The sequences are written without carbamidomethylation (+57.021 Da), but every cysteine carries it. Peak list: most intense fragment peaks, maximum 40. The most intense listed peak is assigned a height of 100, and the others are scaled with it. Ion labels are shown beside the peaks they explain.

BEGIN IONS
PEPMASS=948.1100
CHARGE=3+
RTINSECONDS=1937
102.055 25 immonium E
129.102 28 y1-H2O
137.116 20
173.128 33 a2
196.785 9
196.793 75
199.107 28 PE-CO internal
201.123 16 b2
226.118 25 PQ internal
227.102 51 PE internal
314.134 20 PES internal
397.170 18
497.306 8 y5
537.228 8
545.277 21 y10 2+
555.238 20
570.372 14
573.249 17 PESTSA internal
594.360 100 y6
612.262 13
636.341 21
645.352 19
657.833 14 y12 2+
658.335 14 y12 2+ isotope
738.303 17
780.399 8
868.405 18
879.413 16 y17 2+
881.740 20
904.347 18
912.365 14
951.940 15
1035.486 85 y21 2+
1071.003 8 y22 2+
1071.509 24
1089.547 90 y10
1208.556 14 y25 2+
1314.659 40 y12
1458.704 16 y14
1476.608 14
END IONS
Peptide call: SLPESTSAPASGPSDGSPQPCTHPPGPVK (confidence 90%)
PTMs: only the fixed ones
Molecular formula: C120H188N34O44S
Calculated mass: 2841.3239 Da
Error: -5.5 ppm
Matched intensity: 65%
Bond coverage: 10 of 28
Organism: Homo sapiens
Residues whose order the peaks leave open: S1-L2, P3-E4, S5-S7, P9-G12, P13-D15, G16-S17, P18-Q19, P20-H23, P25-K29

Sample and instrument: The origin of the sample is Homo sapiens. Sample details: strain: HEK293; material: cells; extract: total proteome; method: SILAC labelling; fraction: 04. Digestion: trypsin. Which fragmentation method? HCD.